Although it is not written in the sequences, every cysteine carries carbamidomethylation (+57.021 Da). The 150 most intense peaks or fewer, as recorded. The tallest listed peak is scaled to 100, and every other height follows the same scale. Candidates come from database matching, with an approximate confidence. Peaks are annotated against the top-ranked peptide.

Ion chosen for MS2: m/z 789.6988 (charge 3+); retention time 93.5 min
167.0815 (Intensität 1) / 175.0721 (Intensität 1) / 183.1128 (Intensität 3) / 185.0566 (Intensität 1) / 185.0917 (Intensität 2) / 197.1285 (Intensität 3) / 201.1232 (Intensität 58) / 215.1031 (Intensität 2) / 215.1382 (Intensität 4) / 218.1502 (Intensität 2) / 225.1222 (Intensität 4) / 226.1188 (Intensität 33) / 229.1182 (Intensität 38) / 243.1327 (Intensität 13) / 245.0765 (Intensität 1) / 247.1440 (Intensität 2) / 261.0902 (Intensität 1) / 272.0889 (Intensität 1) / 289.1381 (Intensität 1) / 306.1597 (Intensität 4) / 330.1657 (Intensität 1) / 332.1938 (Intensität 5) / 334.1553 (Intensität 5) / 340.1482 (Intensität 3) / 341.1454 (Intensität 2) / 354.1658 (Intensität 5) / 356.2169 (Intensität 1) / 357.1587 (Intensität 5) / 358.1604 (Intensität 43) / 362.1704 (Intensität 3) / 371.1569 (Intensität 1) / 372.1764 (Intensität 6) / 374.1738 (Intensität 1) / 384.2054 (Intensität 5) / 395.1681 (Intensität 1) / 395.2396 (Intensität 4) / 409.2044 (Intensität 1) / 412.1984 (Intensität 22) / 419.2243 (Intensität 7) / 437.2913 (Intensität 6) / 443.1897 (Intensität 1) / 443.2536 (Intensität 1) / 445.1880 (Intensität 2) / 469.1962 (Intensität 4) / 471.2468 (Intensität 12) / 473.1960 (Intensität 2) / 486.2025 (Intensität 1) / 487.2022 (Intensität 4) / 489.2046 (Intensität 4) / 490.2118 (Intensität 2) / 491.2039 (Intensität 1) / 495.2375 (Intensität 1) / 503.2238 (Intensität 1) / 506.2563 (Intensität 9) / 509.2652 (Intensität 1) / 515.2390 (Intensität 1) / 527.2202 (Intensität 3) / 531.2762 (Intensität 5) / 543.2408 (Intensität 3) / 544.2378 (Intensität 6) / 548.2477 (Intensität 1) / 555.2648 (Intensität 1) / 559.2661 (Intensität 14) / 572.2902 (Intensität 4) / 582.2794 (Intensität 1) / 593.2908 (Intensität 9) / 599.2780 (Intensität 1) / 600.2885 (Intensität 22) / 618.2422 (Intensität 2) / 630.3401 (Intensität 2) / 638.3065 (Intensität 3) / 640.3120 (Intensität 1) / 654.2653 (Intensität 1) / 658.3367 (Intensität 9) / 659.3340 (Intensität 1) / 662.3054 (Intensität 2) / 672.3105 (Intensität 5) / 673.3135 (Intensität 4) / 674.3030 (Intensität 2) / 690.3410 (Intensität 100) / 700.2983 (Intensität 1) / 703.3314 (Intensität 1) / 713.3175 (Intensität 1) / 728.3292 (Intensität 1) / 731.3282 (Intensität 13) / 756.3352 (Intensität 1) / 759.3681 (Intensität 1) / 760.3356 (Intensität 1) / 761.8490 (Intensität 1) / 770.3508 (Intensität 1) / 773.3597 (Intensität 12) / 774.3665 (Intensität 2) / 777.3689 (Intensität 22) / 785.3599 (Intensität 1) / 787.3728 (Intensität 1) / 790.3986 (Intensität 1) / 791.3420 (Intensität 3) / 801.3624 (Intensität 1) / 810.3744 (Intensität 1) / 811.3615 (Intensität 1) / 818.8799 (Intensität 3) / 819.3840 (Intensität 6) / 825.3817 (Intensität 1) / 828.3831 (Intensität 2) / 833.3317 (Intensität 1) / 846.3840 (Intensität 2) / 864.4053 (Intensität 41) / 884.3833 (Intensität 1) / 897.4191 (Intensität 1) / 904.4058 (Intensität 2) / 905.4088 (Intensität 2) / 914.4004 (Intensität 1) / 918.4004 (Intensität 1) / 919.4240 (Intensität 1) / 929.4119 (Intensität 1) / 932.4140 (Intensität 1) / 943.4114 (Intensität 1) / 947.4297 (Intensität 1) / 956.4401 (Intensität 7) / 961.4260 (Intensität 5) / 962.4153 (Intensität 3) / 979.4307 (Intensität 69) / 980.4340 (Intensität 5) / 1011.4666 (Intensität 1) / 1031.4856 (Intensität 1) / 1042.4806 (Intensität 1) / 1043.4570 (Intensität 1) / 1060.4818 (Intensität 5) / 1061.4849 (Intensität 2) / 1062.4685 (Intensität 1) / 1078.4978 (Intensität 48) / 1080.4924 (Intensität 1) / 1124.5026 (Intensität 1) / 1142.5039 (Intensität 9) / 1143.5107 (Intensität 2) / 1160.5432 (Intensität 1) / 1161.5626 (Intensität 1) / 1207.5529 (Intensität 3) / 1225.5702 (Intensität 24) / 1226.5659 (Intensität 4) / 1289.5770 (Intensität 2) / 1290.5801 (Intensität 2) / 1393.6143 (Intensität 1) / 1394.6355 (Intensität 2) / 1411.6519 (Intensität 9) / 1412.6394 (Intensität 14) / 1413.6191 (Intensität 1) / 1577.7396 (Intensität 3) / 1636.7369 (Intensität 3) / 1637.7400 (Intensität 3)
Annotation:
218.1502	y2 +AK
332.1938	y3 +N
419.2243	y4 +S
506.2563	y5 +S
593.2908	y6 +S
690.3410	y7 +P
777.3689	y8 +S
864.4053	y9 +S
979.4307	y10 +D
1078.4978	y11 +V
1225.5702	y12 +F
1411.6519	y13 +W
770.3508	y14^2 +Q
818.8799	y15^2 +P
229.1182	b2 +DL
358.1604	b3 +E
471.2468	b4 +L
600.2885	b5 +E
731.3282	b6 +M
828.3831	b7 +P
956.4401	b8 +Q
1142.5039	b9 +W
1289.5770	b10 +F
759.3681	y8-18
846.3840	y9-18
961.4260	y10-18
962.4153	y10-17
1060.4818	y11-18
1207.5529	y12-18
1394.6355	y13-17
761.8490	y14-17^2
340.1482	b3-18
582.2794	b5-18
713.3175	b6-18
810.3744	b7-18
1124.5026	b9-18
201.1232	a2
330.1657	a3
572.2902	a5
703.3314	a6
167.0815	int(SP-18)
175.0721	int(SS)
185.0917	int(SP)
215.1031	int(VD)
215.1382	int(LE-28)
225.1222	int(LE-18)
226.1188	int(PQ)
243.1327	int(LE)
247.1440	int(FV)
261.0902	int(EM)
306.1597	int(WF-28)
334.1553	int(WF)
354.1658	int(ELE-18)
356.2169	int(LEL)
357.1587	int(MPQ)
362.1704	int(FVD)
372.1764	int(ELE)
374.1738	int(LEM)
412.1984	int(PQW)
473.1960	int(PSSSN)
486.2025	int(EMPQ)
543.2408	int(MPQW)
544.2378	int(PSSSNA)
548.2477	int(WFVD)
559.2661	int(PQWF)
658.3367	int(PQWFV)
773.3597	int(PQWFVD)
659.3340	int(PQWFV) iso1
774.3665	int(PQWFVD) iso1
980.4340	y10 iso1
1061.4849	y11-18 iso1
1143.5107	b9 iso1
1226.5659	y12 iso1
1290.5801	b10 iso1
Best hit: DLELEMPQWFVDSSPSSSNAK
Confidence: near certain
Formula: C103H155N25O37S
Monoisotopic mass: 2366.0736 Da
Precursor mass error: +0.4 ppm
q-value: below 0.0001
Source protein: Enoyl reductase (ER) domain-containing protein (SMACR_00250, A0A8S9A423)
Residues: 160-180

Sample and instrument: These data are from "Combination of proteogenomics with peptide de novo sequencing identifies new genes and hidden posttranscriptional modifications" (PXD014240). Organism: Sordaria macrospora. Sample details: strain: R19027 (wild type); genotype: wild type; genome: PRJNA391581; material: mycelium; time: 7 days; medium: BMM liquid medium; method: trypsin digestion, pH 8. Enzyme: trypsin.